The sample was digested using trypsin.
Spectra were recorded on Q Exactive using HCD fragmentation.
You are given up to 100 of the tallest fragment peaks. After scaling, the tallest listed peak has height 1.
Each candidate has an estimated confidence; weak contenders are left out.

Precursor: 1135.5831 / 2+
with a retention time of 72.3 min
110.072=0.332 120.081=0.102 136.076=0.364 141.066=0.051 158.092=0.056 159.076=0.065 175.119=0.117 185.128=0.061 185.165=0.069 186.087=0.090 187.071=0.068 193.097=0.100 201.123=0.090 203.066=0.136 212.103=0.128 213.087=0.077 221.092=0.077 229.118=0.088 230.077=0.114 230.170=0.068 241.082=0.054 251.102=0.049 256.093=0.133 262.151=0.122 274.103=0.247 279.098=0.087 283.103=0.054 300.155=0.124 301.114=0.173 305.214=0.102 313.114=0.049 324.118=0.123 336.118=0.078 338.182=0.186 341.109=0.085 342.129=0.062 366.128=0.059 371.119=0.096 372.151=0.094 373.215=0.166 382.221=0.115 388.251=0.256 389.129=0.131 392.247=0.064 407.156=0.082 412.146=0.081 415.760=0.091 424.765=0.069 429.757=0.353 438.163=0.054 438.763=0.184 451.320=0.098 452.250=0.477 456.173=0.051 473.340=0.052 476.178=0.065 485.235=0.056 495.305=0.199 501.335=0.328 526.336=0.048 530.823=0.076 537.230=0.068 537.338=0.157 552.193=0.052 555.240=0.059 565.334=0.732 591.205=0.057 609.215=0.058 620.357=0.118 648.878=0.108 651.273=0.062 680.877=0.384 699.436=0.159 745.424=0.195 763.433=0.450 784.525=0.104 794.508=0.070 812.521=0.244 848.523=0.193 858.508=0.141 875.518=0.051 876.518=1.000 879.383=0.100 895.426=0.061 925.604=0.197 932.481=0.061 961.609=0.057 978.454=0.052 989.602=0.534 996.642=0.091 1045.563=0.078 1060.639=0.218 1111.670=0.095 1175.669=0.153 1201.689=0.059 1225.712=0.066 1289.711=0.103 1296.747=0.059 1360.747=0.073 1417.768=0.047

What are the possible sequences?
{"[TMTpro]-M[Oxidation]LPTIIADNAGYDSADLVA": "near certain"}

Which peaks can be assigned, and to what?
b1: 452.250
b2: 565.334
b4: 763.433
b5: 876.518
b6: 989.602
b7: 1060.639
b8: 1175.669
b9: 1289.711
b10: 1360.747
b11: 1417.768
b2-CH4SO: 501.335
b4-CH4SO: 699.436
b4-H2O: 745.424
b5-CH4SO: 812.521
b5-H2O: 858.508
b6-CH4SO: 925.604
b7-CH4SO: 996.642
b8-CH4SO: 1111.670
b9-CH4SO: 1225.712
b10-CH4SO: 1296.747
a2: 537.338
a5: 848.523
a6: 961.609
internal DSA-H2O: 256.093
internal DSA: 274.103
internal IAD: 300.155
internal ADN: 301.114
internal GYD: 336.118
internal YDS: 366.128
internal ADNA: 372.151
internal DSAD: 389.129
internal AGYD: 407.156
Imm-Y: 136.076
whole tag: 305.214

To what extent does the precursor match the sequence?
That is an error of +1.9 ppm, since the calculated m/z is 1135.5809.

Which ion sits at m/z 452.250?
That peak, m/z 452.250, is b1: the first residue (M), charge 1+.

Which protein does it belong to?
T-complex protein 1 subunit beta (CCT2, P78371), residues 445 to 463.